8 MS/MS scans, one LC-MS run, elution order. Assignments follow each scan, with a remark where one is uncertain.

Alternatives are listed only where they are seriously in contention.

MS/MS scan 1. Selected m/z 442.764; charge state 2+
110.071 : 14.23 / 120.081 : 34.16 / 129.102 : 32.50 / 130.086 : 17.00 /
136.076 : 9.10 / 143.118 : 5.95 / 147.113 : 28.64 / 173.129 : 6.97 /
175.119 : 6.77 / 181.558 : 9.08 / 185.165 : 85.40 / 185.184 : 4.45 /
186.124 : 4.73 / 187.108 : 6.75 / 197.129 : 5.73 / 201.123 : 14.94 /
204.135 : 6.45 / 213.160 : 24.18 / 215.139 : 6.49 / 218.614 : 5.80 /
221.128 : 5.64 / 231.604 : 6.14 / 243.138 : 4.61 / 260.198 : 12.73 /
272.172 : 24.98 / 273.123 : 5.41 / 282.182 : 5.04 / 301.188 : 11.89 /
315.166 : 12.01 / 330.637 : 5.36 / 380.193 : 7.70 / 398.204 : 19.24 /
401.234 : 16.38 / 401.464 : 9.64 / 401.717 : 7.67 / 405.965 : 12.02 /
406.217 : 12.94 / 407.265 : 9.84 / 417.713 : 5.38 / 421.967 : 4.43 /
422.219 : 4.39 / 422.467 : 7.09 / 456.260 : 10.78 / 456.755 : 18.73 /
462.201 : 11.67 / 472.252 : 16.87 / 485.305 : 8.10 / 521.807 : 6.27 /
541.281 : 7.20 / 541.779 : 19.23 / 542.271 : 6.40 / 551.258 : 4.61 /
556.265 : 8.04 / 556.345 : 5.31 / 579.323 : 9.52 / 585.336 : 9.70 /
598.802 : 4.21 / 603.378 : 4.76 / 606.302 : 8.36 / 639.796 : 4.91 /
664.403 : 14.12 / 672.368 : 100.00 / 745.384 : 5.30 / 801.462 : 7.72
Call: VTVNIGPGK
Confidence: fair, 80%
Matched peaks:
129.102,y1-H2O
147.113,y1
130.086,y1-NH3
201.123,b2
301.188,y3
585.336,y6
173.129,a2
187.108,y2-NH3
204.135,y2
282.182,b3-H2O
186.124,y2-H2O

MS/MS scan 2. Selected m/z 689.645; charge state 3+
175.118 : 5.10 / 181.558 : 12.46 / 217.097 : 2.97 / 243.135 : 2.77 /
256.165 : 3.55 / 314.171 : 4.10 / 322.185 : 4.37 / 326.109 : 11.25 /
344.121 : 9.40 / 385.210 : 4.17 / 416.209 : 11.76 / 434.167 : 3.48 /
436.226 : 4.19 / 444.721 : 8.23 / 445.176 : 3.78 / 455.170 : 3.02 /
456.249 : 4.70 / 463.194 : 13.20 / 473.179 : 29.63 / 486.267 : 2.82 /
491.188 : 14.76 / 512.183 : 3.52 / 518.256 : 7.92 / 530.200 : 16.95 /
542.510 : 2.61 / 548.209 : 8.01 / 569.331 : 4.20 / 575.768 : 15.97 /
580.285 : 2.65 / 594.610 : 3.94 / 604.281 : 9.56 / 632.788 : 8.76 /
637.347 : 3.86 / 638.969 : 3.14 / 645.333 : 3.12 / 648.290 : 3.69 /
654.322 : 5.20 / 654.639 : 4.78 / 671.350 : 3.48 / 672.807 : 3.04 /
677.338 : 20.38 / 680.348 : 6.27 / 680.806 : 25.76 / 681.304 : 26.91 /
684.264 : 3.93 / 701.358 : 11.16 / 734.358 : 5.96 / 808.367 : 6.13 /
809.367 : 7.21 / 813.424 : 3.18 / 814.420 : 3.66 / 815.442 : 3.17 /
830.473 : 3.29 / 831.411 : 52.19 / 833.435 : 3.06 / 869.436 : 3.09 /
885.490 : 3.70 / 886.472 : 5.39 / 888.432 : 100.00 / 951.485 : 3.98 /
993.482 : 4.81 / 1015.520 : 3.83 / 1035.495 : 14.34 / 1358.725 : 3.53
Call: no confident match

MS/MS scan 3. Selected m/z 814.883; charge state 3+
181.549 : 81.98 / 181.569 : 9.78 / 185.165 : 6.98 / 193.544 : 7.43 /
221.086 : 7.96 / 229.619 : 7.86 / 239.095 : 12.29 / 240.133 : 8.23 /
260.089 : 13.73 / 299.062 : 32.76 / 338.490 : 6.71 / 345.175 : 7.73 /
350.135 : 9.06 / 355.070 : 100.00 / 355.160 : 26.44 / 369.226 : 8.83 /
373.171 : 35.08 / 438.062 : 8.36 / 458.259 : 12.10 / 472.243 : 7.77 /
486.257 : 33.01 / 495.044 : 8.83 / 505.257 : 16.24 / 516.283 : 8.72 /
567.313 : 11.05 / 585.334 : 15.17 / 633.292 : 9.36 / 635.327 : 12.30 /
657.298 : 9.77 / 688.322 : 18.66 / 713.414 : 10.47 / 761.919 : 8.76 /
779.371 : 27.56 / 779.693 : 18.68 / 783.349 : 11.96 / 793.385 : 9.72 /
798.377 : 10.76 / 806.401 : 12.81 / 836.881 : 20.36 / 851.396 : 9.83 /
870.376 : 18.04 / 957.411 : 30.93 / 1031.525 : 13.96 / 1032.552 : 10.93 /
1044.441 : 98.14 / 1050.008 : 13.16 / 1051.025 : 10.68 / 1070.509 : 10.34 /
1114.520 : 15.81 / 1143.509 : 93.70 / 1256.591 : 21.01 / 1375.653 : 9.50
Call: unidentified

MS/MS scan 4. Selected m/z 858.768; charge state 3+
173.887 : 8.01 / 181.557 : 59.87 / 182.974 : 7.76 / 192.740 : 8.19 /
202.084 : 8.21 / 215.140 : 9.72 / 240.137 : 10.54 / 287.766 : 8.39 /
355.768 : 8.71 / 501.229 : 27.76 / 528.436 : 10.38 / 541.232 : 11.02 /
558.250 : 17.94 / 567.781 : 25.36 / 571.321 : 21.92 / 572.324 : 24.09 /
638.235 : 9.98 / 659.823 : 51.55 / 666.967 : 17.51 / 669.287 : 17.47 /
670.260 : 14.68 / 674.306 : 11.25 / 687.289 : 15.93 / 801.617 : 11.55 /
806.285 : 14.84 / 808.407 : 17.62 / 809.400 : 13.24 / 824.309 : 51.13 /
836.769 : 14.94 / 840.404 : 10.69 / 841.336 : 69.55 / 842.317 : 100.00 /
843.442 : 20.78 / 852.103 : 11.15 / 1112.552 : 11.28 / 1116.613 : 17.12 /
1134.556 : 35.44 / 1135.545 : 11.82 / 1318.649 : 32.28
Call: unidentified

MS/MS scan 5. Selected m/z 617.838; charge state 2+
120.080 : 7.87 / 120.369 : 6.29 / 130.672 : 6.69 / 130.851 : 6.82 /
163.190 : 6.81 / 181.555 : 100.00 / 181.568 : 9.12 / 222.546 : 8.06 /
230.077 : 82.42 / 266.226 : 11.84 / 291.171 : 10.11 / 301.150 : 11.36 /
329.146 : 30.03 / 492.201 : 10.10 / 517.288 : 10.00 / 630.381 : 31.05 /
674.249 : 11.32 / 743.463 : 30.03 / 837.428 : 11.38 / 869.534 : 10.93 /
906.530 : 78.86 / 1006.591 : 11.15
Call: unknown

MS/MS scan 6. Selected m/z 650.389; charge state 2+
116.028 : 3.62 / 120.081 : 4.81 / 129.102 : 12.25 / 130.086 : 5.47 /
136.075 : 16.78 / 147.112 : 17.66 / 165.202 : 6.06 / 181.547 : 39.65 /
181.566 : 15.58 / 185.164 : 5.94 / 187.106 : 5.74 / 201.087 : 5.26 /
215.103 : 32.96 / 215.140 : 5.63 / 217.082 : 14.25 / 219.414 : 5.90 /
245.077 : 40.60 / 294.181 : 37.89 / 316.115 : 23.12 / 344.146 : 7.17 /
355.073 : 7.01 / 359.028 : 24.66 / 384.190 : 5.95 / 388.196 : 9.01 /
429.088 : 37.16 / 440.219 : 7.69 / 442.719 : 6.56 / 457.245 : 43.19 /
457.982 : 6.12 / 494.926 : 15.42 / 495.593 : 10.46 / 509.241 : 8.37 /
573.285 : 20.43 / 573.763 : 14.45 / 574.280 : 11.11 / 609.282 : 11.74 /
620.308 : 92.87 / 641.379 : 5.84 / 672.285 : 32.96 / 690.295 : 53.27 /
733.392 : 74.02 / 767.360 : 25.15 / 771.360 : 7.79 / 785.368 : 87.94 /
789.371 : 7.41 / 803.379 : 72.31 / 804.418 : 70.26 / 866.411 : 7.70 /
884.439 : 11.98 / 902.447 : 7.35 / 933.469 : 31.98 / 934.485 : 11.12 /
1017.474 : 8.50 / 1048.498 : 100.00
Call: no reliable match
A peptide near this m/z would explain some peaks: ETKDTDIVDEAIYYFK, 3+, precursor 650.65. Ions: y1 147.112, y2 294.181, y3 457.245, y4 620.308, b6 690.295, y5 733.392, b7 803.379, b8 902.447, y7 933.469, b9 1017.474, y8 1048.498

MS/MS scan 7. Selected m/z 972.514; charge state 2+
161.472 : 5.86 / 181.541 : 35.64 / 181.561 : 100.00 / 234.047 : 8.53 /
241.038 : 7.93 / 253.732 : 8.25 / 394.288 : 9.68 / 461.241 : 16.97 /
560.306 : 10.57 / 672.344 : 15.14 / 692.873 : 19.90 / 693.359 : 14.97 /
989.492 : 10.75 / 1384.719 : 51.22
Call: FALEVPGLQSVVANDASAR
Confidence: tentative, 60%
Matched peaks:
1384.719,y14
692.873,y14^2+
461.241,b4
989.492,y10
560.306,b5

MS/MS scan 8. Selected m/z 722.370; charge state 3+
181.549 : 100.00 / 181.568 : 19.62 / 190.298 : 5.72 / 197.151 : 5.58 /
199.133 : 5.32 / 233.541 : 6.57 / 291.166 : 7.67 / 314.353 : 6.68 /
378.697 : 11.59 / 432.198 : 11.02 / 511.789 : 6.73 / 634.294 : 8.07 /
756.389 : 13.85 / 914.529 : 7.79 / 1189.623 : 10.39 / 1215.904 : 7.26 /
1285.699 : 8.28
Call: no peptide assigned

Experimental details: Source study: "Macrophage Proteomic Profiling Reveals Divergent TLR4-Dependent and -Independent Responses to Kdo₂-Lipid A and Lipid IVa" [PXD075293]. The origin of the sample is Mus musculus. Sample conditions: strain: immortalized bone-marrow-derived macrophages (iBMDM); material: cells; genotype: wild type; treatment: Pam3CSK4 priming then transfected Kdo2-lipid A (double stimulation); time: 6 h priming then 24 h transfection. Proteins were proteolysed with trypsin. Tandem mass spectra were obtained on LTQ Orbitrap Elite by means of HCD fragmentation.